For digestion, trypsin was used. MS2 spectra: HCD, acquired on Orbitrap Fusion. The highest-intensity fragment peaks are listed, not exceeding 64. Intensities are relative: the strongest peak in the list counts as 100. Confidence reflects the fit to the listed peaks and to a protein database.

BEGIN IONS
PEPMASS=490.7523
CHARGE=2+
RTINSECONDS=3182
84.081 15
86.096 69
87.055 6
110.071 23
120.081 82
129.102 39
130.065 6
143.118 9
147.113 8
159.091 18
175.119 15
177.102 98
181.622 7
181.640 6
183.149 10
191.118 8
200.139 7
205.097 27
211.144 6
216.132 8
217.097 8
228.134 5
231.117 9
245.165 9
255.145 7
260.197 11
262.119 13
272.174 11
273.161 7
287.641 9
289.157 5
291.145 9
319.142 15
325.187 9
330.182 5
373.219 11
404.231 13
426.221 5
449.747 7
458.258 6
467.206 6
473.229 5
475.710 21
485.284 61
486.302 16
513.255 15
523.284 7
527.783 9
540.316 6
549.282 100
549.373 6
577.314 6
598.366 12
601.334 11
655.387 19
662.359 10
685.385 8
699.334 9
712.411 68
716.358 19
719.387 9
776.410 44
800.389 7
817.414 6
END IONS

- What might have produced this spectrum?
  GFGGIGGM[+15.9949]LR
Conf.: confident, 98%
Also possible: none in contention

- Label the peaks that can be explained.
  86.096 immonium L/I; 120.081 immonium F; 175.119 y1; 177.102 a2; 205.097 b2; 228.134 internal GGI; 262.119 b3; 291.145 a4; 319.142 b4; 485.284 y5-CH4SO; 549.282 y5; 598.366 y6-CH4SO; 655.387 y7-CH4SO; 662.359 y6; 712.411 y8-CH4SO; 719.387 y7; 776.410 y8

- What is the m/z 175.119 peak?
  The m/z 175.119 peak is y1, meaning the last residue (R), charge 1+.